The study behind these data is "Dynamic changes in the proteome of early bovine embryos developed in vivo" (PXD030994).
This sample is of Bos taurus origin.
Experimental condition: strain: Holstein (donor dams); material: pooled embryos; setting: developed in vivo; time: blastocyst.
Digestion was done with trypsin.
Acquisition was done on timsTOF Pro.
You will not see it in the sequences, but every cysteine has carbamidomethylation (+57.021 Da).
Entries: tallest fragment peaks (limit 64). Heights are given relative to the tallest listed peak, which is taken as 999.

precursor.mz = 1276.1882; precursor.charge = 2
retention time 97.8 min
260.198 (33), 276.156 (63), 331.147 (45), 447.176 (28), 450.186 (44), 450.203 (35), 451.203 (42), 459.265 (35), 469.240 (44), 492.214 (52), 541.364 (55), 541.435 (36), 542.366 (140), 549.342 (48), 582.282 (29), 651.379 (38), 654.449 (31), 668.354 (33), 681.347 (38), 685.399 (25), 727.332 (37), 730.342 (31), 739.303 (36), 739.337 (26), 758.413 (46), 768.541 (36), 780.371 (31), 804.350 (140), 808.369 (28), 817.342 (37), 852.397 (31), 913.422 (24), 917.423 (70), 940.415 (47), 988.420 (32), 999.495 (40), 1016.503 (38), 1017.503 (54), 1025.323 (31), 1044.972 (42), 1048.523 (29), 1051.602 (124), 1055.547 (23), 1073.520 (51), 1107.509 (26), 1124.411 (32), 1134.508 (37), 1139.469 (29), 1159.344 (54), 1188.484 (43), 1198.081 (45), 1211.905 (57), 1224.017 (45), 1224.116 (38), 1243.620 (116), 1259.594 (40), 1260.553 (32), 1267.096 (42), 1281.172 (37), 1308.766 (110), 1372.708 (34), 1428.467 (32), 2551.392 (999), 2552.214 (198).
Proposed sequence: NAYTPQEIVGGIPDSELLLPALLK
Confidence: good, 90%
Alternatives: none close
Chemical formula: C117H191N27O36; Monoisotopic mass: 2550.3945 Da; Precursor mass error: -12.8 ppm; Explained intensity: 45%; Cleavages seen: 9 of 23; Precursor neutral mass: 2550.362 Da; Residues whose order the peaks leave open: N1-T4, P5-E7, G11-I12, P13-L18, P20-L22, L23-K24
Peak annotations:
260.198 (33) = y2, 276.156 (63) = ?, 331.147 (45) = ?, 447.176 (28) = ?, 450.186 (44) = ?, 450.203 (35) = b4, 451.203 (42) = ?, 459.265 (35) = ?, 469.240 (44) = ?, 492.214 (52) = ?, 541.364 (55) = y5, 541.435 (36) = ?, 542.366 (140) = ?, 549.342 (48) = ?, 582.282 (29) = ?, 651.379 (38) = ?, 654.449 (31) = y6, 668.354 (33) = ?, 681.347 (38) = ?, 685.399 (25) = ?, 727.332 (37) = ?, 730.342 (31) = ?, 739.303 (36) = ?, 739.337 (26) = ?, 758.413 (46) = ?, 768.541 (36) = ?, 780.371 (31) = ?, 804.350 (140) = b7, 808.369 (28) = ?, 817.342 (37) = ?, 852.397 (31) = ?, 913.422 (24) = ?, 917.423 (70) = b8, 940.415 (47) = ?, 988.420 (32) = ?, 999.495 (40) = ?, 1016.503 (38) = b9, 1017.503 (54) = ?, 1025.323 (31) = ?, 1044.972 (42) = ?, 1048.523 (29) = ?, 1051.602 (124) = y20++, 1055.547 (23) = ?, 1073.520 (51) = b10, 1107.509 (26) = ?, 1124.411 (32) = ?, 1134.508 (37) = ?, 1139.469 (29) = ?, 1159.344 (54) = ?, 1188.484 (43) = ?, 1198.081 (45) = ?, 1211.905 (57) = ?, 1224.017 (45) = ?, 1224.116 (38) = ?, 1243.620 (116) = b12, 1259.594 (40) = ?, 1260.553 (32) = ?, 1267.096 (42) = ?, 1281.172 (37) = ?, 1308.766 (110) = y12, 1372.708 (34) = ?, 1428.467 (32) = ?, 2551.392 (999) = p, 2552.214 (198) = ?.